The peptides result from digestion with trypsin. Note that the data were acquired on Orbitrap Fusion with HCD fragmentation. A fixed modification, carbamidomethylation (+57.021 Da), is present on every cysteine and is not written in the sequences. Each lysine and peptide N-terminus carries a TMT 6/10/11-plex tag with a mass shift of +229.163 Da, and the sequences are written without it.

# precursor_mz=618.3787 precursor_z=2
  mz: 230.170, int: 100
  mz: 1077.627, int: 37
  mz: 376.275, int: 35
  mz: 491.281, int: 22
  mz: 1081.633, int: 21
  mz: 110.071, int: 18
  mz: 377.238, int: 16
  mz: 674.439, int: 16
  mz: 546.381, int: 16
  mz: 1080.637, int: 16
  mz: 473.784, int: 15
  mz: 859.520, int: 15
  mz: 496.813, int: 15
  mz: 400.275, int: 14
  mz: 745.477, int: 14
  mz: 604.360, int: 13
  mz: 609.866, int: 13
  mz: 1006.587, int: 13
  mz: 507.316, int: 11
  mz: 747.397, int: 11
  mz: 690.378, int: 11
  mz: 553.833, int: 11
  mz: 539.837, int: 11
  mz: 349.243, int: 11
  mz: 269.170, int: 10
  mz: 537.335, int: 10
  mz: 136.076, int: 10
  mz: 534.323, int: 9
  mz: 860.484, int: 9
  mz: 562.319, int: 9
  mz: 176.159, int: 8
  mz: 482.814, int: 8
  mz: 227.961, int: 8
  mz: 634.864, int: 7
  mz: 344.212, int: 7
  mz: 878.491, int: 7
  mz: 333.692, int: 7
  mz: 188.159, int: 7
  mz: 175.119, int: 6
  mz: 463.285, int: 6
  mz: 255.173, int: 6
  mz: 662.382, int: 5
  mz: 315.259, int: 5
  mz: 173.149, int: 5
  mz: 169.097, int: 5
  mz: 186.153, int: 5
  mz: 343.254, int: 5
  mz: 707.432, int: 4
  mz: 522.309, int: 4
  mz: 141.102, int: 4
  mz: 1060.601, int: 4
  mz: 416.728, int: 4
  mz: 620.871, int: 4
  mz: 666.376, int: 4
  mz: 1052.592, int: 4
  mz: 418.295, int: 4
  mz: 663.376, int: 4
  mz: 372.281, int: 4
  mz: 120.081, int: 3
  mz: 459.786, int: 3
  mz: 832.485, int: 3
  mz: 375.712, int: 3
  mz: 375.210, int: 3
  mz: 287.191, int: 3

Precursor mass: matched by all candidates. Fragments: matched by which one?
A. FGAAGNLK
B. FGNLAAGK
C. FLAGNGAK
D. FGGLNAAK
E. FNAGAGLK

Result: E, FNAGAGLK.

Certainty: 0.99
Peak identities:
376.275 y1
546.381 y3
674.439 y5
745.477 y6
859.520 y7
377.238 b1
491.281 b2
562.319 b3
690.378 b5
747.397 b6
860.484 b7
349.243 a1
463.285 a2
534.323 a3
662.382 a5
832.485 a7
609.866 precursor-NH3 2+
120.081 Imm-F
230.170 cleaved tag